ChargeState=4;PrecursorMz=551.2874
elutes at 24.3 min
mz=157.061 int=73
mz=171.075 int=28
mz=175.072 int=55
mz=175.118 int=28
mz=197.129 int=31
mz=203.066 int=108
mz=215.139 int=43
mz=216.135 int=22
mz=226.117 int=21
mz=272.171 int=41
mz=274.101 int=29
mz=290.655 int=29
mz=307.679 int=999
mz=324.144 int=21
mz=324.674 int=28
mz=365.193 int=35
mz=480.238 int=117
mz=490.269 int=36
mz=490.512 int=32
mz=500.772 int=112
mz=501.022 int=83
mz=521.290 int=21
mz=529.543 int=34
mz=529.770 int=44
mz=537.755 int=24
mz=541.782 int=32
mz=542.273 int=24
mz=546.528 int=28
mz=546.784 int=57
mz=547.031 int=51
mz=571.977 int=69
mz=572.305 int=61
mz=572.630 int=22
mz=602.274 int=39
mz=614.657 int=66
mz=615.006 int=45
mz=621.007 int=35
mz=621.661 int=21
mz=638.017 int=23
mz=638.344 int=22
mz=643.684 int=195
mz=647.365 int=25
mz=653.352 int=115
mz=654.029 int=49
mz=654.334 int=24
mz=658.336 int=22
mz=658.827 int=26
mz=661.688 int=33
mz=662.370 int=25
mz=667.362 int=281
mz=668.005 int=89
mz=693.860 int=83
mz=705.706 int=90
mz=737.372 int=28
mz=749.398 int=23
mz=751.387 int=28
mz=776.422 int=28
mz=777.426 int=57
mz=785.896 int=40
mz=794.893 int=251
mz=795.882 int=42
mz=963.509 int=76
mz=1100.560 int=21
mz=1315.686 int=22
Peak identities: 175.118 [y1 +R]; 272.171 [y2 +P]; 307.679 [y4^2 +WR]; 365.193 [y5^2 +D]; 480.238 [y7^2 +TE]; 537.755 [y8^2 +D]; 602.274 [y9^2 +E]; 658.827 [y10^2 +I]; 571.977 [y13^3 +KRL]; 643.684 [y15^3 +SK]; 667.362 [y16^3 +A]; 500.772 [y16^4]; 705.706 [y17^3 +D]; 203.066 [b2 +SD]; 274.101 [b3 +A]; 737.372 [b13^2]; 794.893 [b14^2 +D]; 785.896 [b14-H2O^2]; 175.072 [a2]; 546.784 [precursor-H2O^4]; 547.031 [precursor-NH3^4]; 216.135 [int. SK]; 501.022 [y16^4+i]
Best candidate: SDASKKRLIEDTEDWRPR, probability 99%
Theoretical neutral mass: 2201.1189 Da
Precursor error: +0.7 ppm
Share of listed intensity explained: 64%
Cleavages seen: 12 of 17
Organism: Homo sapiens
Precursor neutral mass: 2201.120 Da
Stretches of unproven order: S4-K5, K6-L8, T12-E13, W15-R16

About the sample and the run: The analysed material came from Homo sapiens. Protease: none. Run on Q Exactive HF.